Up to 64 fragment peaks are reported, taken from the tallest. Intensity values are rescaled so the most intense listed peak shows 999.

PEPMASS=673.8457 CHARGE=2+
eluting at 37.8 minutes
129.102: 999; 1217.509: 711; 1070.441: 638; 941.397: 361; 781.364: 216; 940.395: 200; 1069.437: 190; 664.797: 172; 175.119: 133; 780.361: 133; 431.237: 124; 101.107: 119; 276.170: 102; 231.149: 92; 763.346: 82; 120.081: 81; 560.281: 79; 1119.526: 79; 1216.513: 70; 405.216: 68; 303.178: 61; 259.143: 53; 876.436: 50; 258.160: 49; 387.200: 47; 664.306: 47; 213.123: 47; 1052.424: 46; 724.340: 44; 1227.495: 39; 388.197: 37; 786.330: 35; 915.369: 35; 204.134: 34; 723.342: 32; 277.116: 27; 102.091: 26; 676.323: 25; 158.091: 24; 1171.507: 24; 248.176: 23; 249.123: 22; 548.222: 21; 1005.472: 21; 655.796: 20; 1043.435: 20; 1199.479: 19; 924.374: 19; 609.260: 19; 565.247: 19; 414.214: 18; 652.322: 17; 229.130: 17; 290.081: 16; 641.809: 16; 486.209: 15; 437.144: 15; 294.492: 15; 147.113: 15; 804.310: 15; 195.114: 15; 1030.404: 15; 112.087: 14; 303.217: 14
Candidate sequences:
- KVNELSGGMQQR | 90%
Mods: none
Monoisotopic mass: 1345.6772 Da
Mass error: -0.3 ppm
Intensity explained: 13%
Cleavages seen: 8 of 11
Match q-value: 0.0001
Measured neutral mass: 1345.677 Da
Order not shown by the fragments: K1-V2, G7-M9
Identified fragments: 175.119 y1; 431.237 y3; 101.107 a1; 763.346 y7; 1119.526 y10; 303.178 y2; 876.436 y8; 676.323 y6; 158.091 y1-NH3; 1005.472 y9; 414.214 y3-NH3; 112.087 imm R-NH3
Probably mixed in: KFEC(cam)GYEQGAR (2+, m/z 672.80): 276.170 b2; 405.216 b3; 560.281 y5; 565.247 b4; 723.342 y6; 780.361 y7; 940.395 y8; 1069.437 y9; 1216.513 y10

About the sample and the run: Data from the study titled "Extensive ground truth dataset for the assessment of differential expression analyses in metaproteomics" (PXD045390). The peptides come from proteins digested with trypsin. The instrument in this experiment was Orbitrap Exploris 480; ions were fragmented by HCD.